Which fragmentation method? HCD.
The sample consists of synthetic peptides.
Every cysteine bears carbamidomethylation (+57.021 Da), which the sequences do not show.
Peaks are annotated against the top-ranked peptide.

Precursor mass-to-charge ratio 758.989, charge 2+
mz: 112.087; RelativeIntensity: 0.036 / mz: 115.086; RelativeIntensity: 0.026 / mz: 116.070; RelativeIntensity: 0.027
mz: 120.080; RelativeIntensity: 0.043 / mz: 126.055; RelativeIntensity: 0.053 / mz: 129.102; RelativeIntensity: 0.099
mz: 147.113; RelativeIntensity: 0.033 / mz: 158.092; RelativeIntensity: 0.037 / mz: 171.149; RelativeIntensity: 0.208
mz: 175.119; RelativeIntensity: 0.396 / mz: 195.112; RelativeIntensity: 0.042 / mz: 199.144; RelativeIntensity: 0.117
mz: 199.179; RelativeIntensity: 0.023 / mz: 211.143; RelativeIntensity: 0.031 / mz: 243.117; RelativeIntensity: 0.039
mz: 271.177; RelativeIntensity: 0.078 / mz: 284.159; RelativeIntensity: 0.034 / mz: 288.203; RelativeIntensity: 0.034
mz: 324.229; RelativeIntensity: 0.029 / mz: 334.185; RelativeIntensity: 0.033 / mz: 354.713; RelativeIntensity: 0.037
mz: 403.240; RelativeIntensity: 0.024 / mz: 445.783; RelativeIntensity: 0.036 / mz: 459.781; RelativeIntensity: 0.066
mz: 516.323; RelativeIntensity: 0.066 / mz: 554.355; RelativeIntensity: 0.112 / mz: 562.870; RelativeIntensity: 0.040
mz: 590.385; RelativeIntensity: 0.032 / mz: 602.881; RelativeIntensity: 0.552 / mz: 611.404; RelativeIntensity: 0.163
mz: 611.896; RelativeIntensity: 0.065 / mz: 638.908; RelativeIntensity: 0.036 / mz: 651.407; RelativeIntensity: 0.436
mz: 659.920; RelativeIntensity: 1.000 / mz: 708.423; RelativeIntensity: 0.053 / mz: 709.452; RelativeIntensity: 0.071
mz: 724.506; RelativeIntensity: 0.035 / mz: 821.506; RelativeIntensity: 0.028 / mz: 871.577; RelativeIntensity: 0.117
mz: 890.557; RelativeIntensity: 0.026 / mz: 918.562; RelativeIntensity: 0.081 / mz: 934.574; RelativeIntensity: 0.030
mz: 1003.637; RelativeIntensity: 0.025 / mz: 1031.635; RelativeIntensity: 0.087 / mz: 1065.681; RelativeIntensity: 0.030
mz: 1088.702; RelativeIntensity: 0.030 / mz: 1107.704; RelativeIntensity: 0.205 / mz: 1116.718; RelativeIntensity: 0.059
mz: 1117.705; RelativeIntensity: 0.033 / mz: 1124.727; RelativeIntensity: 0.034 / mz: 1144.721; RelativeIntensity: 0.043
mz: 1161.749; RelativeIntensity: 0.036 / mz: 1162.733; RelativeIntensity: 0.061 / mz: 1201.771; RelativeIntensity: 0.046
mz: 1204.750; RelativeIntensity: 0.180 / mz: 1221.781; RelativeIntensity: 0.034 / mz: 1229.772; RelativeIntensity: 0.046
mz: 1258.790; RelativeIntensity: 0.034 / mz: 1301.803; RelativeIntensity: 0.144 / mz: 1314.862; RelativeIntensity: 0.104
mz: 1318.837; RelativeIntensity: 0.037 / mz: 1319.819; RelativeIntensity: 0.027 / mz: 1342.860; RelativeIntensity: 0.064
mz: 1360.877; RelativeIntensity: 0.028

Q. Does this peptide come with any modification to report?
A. No, none.

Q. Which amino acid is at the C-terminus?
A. Arginine [R].

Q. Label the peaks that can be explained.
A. 659.920 y(11)^2+; 602.881 y(10)-NH3^2+; 651.407 y(11)-NH3^2+; 175.119 y(1); 171.149 a(2); 1107.704 y(9)-NH3; 1204.750 y(10)-NH3; 1301.803 y(11)-NH3; 871.577 y(7); 199.144 b(2); 554.355 y(9)-NH3^2+; 1314.862 a(12); 271.177 y(2)-NH3; 709.452 y(12)^2+; 1342.860 b(12); 708.423 internal PPPRFL; 1229.772 b(11); 120.080 F immonium; 195.112 internal PP; 562.870 y(9)^2+; 158.092 y(1)-NH3; 1318.837 y(11); 112.087 R-NH3 immonium; 724.506 y(6); 1124.727 y(9); 1221.781 y(10); 288.203 y(2); 211.143 internal LP; 324.229 internal LPL

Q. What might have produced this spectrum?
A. VVPPPRFLPLLLR (99%)